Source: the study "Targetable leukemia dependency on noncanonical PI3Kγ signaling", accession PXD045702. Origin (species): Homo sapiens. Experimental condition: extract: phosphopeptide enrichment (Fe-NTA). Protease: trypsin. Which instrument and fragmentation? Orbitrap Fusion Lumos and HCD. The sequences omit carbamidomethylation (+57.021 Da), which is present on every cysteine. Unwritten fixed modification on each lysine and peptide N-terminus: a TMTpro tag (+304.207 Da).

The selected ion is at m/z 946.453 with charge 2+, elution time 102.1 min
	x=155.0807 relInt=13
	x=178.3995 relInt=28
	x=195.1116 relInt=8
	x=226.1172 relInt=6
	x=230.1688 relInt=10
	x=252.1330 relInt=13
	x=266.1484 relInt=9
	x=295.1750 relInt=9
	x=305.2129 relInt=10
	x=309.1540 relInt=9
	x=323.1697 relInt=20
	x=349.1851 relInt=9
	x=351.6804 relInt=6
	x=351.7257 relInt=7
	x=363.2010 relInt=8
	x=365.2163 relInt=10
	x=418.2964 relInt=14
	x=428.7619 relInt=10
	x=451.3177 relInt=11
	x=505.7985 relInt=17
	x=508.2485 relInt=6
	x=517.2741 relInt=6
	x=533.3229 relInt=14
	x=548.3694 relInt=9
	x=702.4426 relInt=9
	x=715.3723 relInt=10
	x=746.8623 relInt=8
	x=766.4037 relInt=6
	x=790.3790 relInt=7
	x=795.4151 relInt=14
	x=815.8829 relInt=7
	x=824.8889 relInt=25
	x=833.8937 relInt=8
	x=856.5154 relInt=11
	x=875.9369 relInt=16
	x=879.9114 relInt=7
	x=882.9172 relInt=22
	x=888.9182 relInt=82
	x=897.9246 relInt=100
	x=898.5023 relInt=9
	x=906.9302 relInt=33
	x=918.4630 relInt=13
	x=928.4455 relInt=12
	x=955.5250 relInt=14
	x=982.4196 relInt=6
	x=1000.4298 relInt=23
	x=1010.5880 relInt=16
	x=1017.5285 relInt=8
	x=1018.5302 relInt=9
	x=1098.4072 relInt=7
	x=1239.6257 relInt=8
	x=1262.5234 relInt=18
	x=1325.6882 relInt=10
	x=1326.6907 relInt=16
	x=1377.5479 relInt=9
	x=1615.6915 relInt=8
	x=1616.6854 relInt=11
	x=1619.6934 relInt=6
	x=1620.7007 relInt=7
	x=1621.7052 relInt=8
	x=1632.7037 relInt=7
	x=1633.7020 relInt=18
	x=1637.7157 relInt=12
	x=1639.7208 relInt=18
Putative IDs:
1. LPDDDDMAS[Phospho]PK	possible, 60%
Measured neutral mass: 1890.891 Da
Peak labels: intact tag 305.2129, b1 418.2964, y1 451.3177, y2 548.3694, y3 715.3723, y8 1262.5234, y9 1377.5479